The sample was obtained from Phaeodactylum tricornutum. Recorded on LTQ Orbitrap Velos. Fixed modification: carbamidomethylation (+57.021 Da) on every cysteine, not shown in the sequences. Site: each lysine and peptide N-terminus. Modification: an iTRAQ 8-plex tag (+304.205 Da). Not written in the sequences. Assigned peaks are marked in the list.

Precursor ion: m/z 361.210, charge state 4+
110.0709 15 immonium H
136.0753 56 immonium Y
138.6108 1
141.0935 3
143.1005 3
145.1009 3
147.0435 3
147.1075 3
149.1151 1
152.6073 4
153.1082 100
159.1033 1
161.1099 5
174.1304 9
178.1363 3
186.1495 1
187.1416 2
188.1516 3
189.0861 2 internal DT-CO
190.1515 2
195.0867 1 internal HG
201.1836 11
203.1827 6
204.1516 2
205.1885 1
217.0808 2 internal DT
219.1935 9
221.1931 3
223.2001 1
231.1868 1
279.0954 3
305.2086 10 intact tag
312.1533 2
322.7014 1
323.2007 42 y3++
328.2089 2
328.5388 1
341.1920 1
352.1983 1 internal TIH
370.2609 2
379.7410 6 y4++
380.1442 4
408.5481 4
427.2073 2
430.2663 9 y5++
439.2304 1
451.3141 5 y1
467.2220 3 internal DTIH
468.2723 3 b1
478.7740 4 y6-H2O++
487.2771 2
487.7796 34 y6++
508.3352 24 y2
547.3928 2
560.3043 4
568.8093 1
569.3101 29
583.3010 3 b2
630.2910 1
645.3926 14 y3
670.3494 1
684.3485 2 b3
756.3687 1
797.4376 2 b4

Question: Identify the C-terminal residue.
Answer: It is lysine (K).

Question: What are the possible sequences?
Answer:
* YDTIHGK, confident, 99%

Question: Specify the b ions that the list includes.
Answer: b1, b2, b3 and b4.